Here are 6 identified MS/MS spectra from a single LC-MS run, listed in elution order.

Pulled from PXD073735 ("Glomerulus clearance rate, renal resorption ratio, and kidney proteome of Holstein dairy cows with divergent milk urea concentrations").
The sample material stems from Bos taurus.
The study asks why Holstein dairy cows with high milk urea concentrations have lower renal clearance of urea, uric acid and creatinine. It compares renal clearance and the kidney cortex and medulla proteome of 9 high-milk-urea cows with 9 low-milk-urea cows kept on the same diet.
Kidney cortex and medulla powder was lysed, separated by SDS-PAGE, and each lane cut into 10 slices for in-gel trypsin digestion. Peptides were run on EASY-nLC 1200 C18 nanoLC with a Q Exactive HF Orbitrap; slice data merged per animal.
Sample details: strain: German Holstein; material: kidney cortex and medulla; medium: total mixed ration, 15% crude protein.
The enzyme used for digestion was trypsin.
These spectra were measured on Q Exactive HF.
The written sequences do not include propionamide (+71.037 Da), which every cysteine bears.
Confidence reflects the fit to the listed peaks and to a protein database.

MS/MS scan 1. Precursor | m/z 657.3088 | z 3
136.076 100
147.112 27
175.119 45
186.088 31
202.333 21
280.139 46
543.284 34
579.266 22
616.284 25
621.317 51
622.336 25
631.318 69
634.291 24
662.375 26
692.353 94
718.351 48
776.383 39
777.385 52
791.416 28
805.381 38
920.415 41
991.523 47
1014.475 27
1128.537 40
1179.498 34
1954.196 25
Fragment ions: 147.11 (y1); 631.32 (y6); 718.35 (y7); 805.38 (y8); 920.42 (y9); 1179.50 (y12); 280.14 (b3); 621.32 (b6); 692.35 (b7); 791.42 (b8); 186.09 (int. NA)
First choice: AHAPMIAVGSDDSSPNAMAK [90%]

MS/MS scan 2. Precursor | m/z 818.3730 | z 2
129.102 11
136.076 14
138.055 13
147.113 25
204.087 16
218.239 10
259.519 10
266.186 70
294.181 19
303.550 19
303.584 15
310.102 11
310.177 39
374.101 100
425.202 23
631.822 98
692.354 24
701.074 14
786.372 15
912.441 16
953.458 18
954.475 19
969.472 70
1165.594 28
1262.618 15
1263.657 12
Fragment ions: 147.11 (y1); 310.18 (y2); 425.20 (y3); 692.35 (y6); 912.44 (y8); 969.47 (y9); 1165.59 (y11); 1262.62 (y12); 631.82 (y12++); 374.10 (b3); 129.10 (y1-H2O); 310.10 (b3-CH4SO); 786.37 (parent-CH4SO++); 294.18 (int. PPV); 136.08 (Y immonium)
First choice: (pyro)-QDM(ox)PPVGGYGPIDYK [99%]

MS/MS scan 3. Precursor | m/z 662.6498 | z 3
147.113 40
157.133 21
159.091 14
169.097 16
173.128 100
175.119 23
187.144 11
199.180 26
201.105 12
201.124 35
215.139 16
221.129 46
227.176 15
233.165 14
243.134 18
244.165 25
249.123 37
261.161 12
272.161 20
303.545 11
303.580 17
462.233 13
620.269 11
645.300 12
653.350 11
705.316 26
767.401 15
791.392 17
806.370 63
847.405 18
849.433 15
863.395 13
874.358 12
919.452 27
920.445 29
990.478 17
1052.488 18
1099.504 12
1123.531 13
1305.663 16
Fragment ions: 147.11 (y1); 462.23 (y3); 705.32 (y5); 806.37 (y6); 919.45 (y7); 990.48 (y8); 249.12 (b2); 645.30 (y11-H2O++); 221.13 (a2); 159.09 (W immonium)
First choice: TFLETSTDTAITNEWEK [90%]

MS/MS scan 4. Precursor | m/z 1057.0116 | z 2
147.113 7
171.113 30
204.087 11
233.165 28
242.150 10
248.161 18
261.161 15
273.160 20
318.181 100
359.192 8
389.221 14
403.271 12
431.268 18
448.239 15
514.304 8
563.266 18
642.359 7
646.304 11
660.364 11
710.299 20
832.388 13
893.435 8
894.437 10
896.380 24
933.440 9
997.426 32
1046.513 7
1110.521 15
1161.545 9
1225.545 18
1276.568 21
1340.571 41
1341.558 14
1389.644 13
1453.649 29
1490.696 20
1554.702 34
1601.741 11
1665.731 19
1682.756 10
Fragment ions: 147.11 (y1); 248.16 (y2); 448.24 (y4); 563.27 (y5); 710.30 (y6); 896.38 (y7); 997.43 (y8); 1110.52 (y9); 1225.55 (y10); 1340.57 (y11); 1453.65 (y12); 1554.70 (y13); 1682.76 (y14); 171.11 (b2); 318.18 (b3); 431.27 (b4); 660.36 (b6); 359.19 (y3-H2O); 646.30 (y6-CH4SO); 832.39 (y7-CH4SO); 1046.51 (y9-CH4SO); 1161.55 (y10-CH4SO); 1276.57 (y11-CH4SO); 1490.70 (y13-CH4SO); 1665.73 (y14-NH3); 642.36 (b6-H2O); 403.27 (a4); 233.17 (int. FI-CO); 242.15 (int. IQ); 261.16 (int. FI); 389.22 (int. FIQ)
First choice: AVFIQTLDDLTWM(ox)DAETK [99%]

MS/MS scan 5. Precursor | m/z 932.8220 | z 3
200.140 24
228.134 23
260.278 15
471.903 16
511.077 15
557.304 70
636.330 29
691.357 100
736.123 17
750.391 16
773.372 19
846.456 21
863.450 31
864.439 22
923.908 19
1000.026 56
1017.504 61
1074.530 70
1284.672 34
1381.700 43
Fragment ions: 557.30 (y5); 773.37 (y7); 1017.50 (y9); 1074.53 (y10); 1284.67 (y12); 1381.70 (y13); 691.36 (y13++); 228.13 (b2); 750.39 (b8); 863.45 (b9); 200.14 (a2)
First choice: QVPVGPDGLPLLDGGPPLGPFTDGPLDR [90%]

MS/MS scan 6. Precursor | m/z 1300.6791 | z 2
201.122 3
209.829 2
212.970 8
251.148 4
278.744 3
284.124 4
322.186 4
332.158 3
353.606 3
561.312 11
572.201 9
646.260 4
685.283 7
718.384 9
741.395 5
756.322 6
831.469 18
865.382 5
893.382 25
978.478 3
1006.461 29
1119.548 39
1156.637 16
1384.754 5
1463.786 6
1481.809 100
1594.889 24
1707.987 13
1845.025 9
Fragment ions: 561.31 (y4); 1384.75 (y13); 1481.81 (y14); 1594.89 (y15); 1707.99 (y16); 1845.03 (y17); 1156.64 (y22++); 572.20 (b5); 685.28 (b6); 756.32 (b7); 893.38 (b8); 1006.46 (b9); 1119.55 (b10); 1463.79 (y14-H2O); 865.38 (a8); 251.15 (int. HL); 284.12 (int. PEG); 322.19 (int. LAH)
First choice: (ac)-MDPEGLAHLLPPATLAALADSWLR [90%]